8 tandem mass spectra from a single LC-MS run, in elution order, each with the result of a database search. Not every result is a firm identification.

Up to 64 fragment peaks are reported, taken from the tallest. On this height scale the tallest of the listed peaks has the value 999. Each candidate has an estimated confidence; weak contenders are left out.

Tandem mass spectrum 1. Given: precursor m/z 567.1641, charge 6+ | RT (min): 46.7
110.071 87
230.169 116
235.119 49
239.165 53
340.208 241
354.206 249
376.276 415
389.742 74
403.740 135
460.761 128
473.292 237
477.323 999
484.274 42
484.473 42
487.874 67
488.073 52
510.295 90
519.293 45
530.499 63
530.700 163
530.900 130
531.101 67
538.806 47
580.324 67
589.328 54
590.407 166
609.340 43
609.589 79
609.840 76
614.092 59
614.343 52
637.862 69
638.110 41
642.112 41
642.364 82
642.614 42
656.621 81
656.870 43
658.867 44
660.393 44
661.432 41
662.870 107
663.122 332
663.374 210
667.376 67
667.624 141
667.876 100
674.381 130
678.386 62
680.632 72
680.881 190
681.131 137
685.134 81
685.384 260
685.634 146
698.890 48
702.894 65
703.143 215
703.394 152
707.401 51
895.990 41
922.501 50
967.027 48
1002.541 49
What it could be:
1. DK[+229.1629]PHVNVGTIGHVDHGK[+229.1629]TTLTAAITK[+229.1629] (prob. 90%)
Theoretical neutral mass: 3396.9450 Da
Matched intensity: 42%
Protein: Elongation factor Tu, mitochondrial (TUFM, P49411)
Residues: 57-82
Species: Homo sapiens
Order not shown by the fragments: D1-K2, P3-H4, I10-G11, H12-A23
Assigned peaks: 477.323: y2, 376.276: y1, 354.206: b4(2+), 473.292: b2, 590.407: y3, 403.740: b5(2+), 674.381: b11(2+), 460.761: b6(2+), 230.169: cleaved tag, 510.295: b7(2+), 110.071: immonium H, 667.376: internal DHGK[+229.1629], 580.324: b9-H2O(2+), 589.328: b9(2+), 239.165: y2(2+), 707.401: b4, 235.119: internal PH, 538.806: b8(2+)

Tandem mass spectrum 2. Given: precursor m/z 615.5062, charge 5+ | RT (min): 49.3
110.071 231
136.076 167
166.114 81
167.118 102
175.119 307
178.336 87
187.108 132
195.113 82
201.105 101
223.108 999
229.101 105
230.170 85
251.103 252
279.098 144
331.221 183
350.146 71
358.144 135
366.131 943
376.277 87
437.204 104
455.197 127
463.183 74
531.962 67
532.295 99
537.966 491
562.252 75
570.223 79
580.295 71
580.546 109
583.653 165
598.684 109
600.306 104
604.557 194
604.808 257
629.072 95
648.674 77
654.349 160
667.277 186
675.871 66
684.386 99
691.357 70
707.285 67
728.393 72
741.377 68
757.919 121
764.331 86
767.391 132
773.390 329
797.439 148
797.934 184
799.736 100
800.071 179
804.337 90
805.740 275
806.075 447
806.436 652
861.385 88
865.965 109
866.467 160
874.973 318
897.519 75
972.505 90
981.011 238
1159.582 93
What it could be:
1. SYDVPPPPMEPDHPFYSNISK[+229.1629]DRR (prob. 99%)
Theoretical neutral mass: 3072.4966 Da
Matched intensity: 71%
Order not shown by the fragments: S1-Y2, V4-P5, P8-E10, P11-D12, Y16-D22
Assigned peaks: 223.108: a2, 366.131: b3, 537.966: y11(3+), 806.075: y18(3+) 13C, 773.390: y17(3+), 874.973: y12(2+), 175.119: y1, 805.740: y18(3+), 251.103: b2, 981.011: y14(2+), 110.071: immonium H, 667.277: internal PPMEPD, 797.934: y11-NH3(2+), 331.221: y2, 136.076: immonium Y, 583.653: y12(3+), 654.349: y14(3+), 866.467: y12-NH3(2+), 797.439: y11-H2O(2+), 279.098: internal YD, 358.144: internal PME, 455.197: internal PPME, 757.919: y10(2+), 865.965: y12-H2O(2+), 229.101: internal PM, 167.118: internal PP-CO, 201.105: internal PM-CO, 684.386: y9(2+), 1159.582: y17(2+), 972.505: y14-NH3(2+), 230.170: cleaved tag, 195.113: internal PP, 166.114: y2(2+), 570.223: internal PMEPD, 562.252: b5, 350.146: internal PDH, 707.285: internal PMEPDH, 675.871: y9-NH3(2+)

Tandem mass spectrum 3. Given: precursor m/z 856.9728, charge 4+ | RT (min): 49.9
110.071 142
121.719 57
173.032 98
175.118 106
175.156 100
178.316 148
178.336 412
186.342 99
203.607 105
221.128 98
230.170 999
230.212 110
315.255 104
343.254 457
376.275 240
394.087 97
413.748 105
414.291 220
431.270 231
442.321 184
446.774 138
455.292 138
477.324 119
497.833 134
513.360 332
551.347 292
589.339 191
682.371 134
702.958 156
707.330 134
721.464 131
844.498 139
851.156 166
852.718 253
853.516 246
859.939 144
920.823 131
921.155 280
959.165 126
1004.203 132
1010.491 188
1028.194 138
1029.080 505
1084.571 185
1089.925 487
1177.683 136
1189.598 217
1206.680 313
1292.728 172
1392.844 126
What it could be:
1. [+229.1629]-LAHLGVQVK[+229.1629]GEDEEENNLEVRETK[+229.1629] with an M+1 precursor (prob. 90%)
Theoretical neutral mass: 3422.8614 Da
Matched intensity: 45%
Protein: Dolichyl-diphosphooligosaccharide--protein glycosyltransferase subunit 1 (RPN1, P04843)
Residues: 81-104
Species: Homo sapiens
Order not shown by the fragments: V6-K9, G10-D12, E13-E19, V20-E22
Assigned peaks: 230.170: cleaved tag, 343.254: b1, 551.347: b3, 921.155: y20(3+) 13C, 853.516: b12(2+), 376.275: y1, 431.270: y5(2+), 414.291: b2, 589.339: y3-NH3, 1010.491: y15(2+), 702.958: b9(2+), 859.939: y12(2+), 110.071: immonium H, 844.498: y5-NH3, 1004.203: y22(3+), 920.823: y20(3+), 721.464: b5, 477.324: y2, 315.255: a1

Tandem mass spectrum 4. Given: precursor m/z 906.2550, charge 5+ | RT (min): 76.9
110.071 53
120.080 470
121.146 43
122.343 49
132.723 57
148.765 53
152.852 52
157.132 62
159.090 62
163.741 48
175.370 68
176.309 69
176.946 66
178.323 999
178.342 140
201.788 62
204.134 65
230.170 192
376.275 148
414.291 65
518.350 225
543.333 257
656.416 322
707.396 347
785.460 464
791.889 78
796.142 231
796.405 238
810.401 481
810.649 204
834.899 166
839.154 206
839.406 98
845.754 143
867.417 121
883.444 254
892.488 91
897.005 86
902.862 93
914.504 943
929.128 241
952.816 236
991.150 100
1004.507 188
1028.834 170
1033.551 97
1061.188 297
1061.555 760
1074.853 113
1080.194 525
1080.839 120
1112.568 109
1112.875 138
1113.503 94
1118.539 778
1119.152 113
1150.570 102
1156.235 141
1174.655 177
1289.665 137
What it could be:
1. [+229.1629]-LAELEEFIN[+0.9840]GPNNAHIQQVGDRC[+57.0215]YDEK[+229.1629]MYDAAK[+229.1629] (prob. 30%)
Assigned peaks: 914.504: b6, 1118.539: y25(3+), 1080.194: y24(3+), 120.080: immonium F, 785.460: b5, 707.396: y8(2+), 656.416: b4, 1061.188: y23(3+), 543.333: b3, 883.444: y18(3+), 929.128: y19(3+), 952.816: y20(3+), 518.350: y3, 230.170: cleaved tag, 1004.507: y12(2+), 1174.655: b8, 1028.834: y22(3+), 376.275: y1, 845.754: y17(3+), 1156.235: y26(3+), 414.291: b2, 110.071: immonium H

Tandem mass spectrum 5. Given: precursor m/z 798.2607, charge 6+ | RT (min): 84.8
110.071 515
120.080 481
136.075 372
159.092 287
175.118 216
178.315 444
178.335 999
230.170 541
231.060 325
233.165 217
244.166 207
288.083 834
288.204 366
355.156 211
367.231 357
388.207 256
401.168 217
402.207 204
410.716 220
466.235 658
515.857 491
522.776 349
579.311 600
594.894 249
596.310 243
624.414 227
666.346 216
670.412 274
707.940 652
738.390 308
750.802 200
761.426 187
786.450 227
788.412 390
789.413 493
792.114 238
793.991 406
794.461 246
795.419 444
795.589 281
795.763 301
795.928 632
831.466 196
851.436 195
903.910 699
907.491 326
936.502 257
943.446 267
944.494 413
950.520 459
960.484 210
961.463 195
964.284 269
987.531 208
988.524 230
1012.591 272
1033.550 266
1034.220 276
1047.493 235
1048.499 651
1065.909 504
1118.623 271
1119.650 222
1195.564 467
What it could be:
1. [+229.1629]-HPDSHQLFIGNLPHEVDK[+229.1629]SELK[+229.1629]DFFQSYGNVVELR with an M+2 precursor (prob. 90%)
Theoretical neutral mass: 4781.5174 Da
Matched intensity: 26%
Protein: Ras GTPase-activating protein-binding protein 1 (G3BP1, Q13283)
Residues: 336-370
Species: Homo sapiens
Order not shown by the fragments: P2-D3, I9-N11, L12-H14, E15-Y28, G29-E33
Assigned peaks: 466.235: b6(2+), 579.311: b3, 230.170: cleaved tag, 110.071: immonium H, 120.080: immonium F, 136.075: immonium Y, 288.204: y2, 367.231: b1, 522.776: b7(2+), 738.390: b11(2+), 596.310: b8(2+), 786.450: y7, 175.118: y1, 666.346: b4, 987.531: y21(3+), 402.207: b5(2+)

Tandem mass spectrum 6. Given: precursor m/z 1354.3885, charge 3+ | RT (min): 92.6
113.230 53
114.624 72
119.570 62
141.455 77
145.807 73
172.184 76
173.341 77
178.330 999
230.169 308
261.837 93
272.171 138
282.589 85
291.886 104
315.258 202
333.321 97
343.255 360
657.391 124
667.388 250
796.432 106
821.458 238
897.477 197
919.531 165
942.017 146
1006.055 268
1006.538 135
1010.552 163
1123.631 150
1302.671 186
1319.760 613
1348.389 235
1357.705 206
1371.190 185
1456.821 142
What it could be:
1. [+229.1629]-IWQYVYSK[+229.1629]DQLQTFSEEHPVLLTEAPLNPR with an M+1 precursor (prob. 90%)
Theoretical neutral mass: 4059.1511 Da
Matched intensity: 65%
Protein: Alpha-centractin (ACTR1A, P61163)
Residues: 89-118
Species: Homo sapiens
Order not shown by the fragments: W2-Q3, Y4-V5, Y6-D9, Q10-L11, T13-E17, P19-V20, A25-N28, P29-R30
Assigned peaks: 1319.760: y12, 343.255: b1, 230.169: cleaved tag, 1006.055: b12(2+), 667.388: y6, 821.458: b9(2+), 1348.389: parent-NH3(3+), 315.258: a1, 897.477: y8, 1302.671: b17(2+), 1371.190: b18(2+), 919.531: b5, 1010.552: y9, 1123.631: y10, 942.017: b11(2+), 1456.821: y13, 272.171: y2, 657.391: b3, 796.432: y7

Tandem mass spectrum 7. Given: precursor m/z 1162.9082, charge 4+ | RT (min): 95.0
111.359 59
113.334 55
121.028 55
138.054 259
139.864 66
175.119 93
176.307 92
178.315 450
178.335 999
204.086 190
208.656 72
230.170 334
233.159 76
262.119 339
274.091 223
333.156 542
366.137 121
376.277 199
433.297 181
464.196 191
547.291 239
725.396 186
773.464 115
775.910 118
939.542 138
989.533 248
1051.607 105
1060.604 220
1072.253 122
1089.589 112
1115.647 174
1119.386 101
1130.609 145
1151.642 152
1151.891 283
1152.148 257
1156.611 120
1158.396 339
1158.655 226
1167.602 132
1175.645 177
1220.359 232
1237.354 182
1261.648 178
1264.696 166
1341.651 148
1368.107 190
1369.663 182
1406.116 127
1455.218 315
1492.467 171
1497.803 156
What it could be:
1. [+229.1629]-TTDLLTDWEK[+229.1629]TK[+229.1629]PVTGNLRPEEALQALTIYEGK[+229.1629] with an M+1 precursor (prob. 90%)
Theoretical neutral mass: 4646.5982 Da
Matched intensity: 31%
Protein: Cytoplasmic dynein 1 heavy chain 1 (DYNC1H1, Q14204)
Residues: 1254-1286
Species: Homo sapiens
Order not shown by the fragments: T1-T2, T6-D7, W8-K12, P13-V14, T15-Q25, A26-L27, T28-I29, Y30-E31
Assigned peaks: 1158.396: parent-NH3(4+), 230.170: cleaved tag, 989.533: b7, 547.291: b3, 1220.359: y26(3+), 1158.655: b14(2+), 1060.604: b12(2+), 376.277: y1, 725.396: y4, 433.297: y2, 1175.645: b25(3+), 1264.696: y21(2+), 939.542: y6, 1406.116: y31(3+), 773.464: b5, 1051.607: b12-H2O(2+)

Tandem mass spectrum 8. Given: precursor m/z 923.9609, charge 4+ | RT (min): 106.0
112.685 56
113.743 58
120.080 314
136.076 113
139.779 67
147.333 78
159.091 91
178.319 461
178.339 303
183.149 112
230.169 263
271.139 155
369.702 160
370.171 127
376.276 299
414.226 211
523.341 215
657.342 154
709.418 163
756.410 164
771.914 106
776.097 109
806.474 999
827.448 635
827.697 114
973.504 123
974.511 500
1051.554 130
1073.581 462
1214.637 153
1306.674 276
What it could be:
1. [+229.1629]-NPDTVAFVPISGWNGDNMLEPSANMPWFK[+229.1629] (prob. 90%)
Theoretical neutral mass: 3691.8209 Da
Matched intensity: 67%
Peptide ends: one end was not made by the enzyme
Order not shown by the fragments: N1-T4, P9-E20, P21-A23, N24-M25
Assigned peaks: 806.474: y4, 827.448: b6, 974.511: b7, 1073.581: b8, 120.080: immonium F, 376.276: y1, 1306.674: y9, 230.169: cleaved tag, 523.341: y2, 756.410: b5, 709.418: y3, 657.342: b4, 1051.554: y6, 370.171: internal PSAN, 159.091: immonium W

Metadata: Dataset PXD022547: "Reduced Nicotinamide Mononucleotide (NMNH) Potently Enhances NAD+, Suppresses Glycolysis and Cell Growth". Organism of origin: Homo sapiens. Sample details: material: cultured cells. Cleaved with trypsin. Acquisition: HCD on Orbitrap Fusion Lumos.